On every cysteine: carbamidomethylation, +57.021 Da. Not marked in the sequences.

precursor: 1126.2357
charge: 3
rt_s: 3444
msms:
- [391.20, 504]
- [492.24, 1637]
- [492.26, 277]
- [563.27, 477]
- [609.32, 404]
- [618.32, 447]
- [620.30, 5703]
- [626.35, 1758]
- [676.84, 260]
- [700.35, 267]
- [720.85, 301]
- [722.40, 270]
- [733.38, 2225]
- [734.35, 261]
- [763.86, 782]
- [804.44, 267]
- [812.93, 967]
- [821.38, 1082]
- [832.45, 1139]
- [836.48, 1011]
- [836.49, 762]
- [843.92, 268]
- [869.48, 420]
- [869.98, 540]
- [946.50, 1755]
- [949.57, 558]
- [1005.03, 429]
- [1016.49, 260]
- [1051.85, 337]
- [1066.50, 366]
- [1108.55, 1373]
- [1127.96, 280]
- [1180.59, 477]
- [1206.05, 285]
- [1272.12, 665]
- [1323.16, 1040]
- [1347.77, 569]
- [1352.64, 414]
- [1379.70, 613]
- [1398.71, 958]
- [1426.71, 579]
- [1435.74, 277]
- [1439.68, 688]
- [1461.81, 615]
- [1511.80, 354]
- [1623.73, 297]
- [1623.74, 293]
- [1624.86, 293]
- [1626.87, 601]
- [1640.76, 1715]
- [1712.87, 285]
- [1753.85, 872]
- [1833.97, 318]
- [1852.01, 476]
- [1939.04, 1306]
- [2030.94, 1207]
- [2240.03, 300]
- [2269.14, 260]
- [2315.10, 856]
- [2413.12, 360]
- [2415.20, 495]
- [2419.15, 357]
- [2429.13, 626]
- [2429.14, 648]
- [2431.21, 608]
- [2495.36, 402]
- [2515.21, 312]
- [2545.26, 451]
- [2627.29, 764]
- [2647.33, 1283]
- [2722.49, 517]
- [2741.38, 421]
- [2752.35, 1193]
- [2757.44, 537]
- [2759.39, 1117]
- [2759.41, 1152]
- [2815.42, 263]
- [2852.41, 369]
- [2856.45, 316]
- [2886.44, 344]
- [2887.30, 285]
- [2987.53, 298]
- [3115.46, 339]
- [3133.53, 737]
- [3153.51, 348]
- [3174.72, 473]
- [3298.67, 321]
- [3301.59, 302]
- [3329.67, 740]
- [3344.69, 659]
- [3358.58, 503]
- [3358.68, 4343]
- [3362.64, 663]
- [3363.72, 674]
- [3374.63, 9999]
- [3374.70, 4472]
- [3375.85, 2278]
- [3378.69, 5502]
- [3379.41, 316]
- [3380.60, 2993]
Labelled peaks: {"391.20": "y3 +DTR", "492.24": "y4 +T", "563.27": "y5 +A", "620.30": "y6 +G", "733.38": "y7 +I", "832.45": "y8 +V", "946.50": "y9 +N", "1180.59": "y11 +AY", "2852.41": "y27", "1426.71": "y27++", "626.35": "b6", "836.49": "b8 +PI", "949.57": "b9 +L", "1347.77": "b13", "1461.81": "b14 +N", "1624.86": "b15 +Y", "1852.01": "b17 +IN", "1939.04": "b18 +S", "2431.21": "b23", "2545.26": "b24 +N", "2757.44": "b26 +VI", "1206.05": "y23-NH3++", "3133.53": "y30-NH3", "609.32": "b6-NH3", "1833.97": "b17-H2O", "2627.29": "b25-NH3"}
Best candidate: ILPSNTPILNNAVNYINSSNGAYNVIGATDTR
Conf.: 0.90
Could also be: none
Calculated monoisotopic mass: 3375.7059 Da; Order not shown by the fragments: I1-N5, P7-I8, N10-V13, I16-N17, S19-G21, A22-Y23, D30-R32

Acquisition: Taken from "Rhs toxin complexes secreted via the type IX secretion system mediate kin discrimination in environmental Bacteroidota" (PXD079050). The sample analysed here came from Chryseobacterium nematophagum. Experimental condition: material: culture supernatant (secreted proteins); time: overnight culture; extract: TCA precipitation. Digestion enzyme: trypsin. Instrument = timsTOF HT.